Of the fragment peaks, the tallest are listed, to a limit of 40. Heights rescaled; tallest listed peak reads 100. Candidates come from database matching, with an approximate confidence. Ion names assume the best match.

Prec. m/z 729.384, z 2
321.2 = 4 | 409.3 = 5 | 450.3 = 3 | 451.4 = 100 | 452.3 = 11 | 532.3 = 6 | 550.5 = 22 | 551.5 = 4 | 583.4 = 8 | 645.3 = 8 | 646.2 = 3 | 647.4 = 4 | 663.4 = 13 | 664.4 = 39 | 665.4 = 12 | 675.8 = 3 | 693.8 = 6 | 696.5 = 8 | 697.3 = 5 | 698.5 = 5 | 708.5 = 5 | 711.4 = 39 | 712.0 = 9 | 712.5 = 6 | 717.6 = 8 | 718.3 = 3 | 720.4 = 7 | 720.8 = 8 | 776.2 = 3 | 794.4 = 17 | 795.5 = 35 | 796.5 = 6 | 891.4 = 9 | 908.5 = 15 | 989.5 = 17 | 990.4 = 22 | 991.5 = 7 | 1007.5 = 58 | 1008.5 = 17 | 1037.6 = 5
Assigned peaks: y1 = 451.4, y1+i = 452.3, b4-18 = 532.3, y2 = 550.5, y2+i = 551.5, y7^2 = 583.4, b5-18 = 645.3, b5-18+i = 646.2, b5 = 663.4, y3 = 664.4, y3+i = 665.4, precursor-18^2 = 720.4, b6 = 794.4, y4 = 795.5, y4+i = 796.5, b7-17 = 891.4, b7 = 908.5, b8-18 = 989.5, b8-17 = 990.4, b8-17+i = 991.5, b8 = 1007.5, b8+i = 1008.5, y6 = 1037.6
Proposed peptide: EYQELMNVK[TMTpro]
Assignment confidence: 99%
Mods: a TMTpro tag on K9
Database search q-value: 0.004
Measured neutral mass: 1456.753 Da

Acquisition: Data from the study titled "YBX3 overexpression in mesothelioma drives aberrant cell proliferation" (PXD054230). Sample: Homo sapiens. OOPS (AGPC phase partition) interfaces and inputs solubilised in RapiGest, reduced, alkylated, trypsin digested, TMTpro labelled, high-pH reverse-phase fractionated; nano-LC C18 on Orbitrap Eclipse, DDA with TMT MS2/MS3. Recorded for this sample: material: cultured cells; extract: OOPS interface (RNA-bound proteins); mixed conditions: mesothelioma patient-derived cell lines 7T, 8T, 13T and healthy primary control cells. The proteins underwent trypsin digestion. These are CID spectra. Fragment tolerance: 0.5 m/z.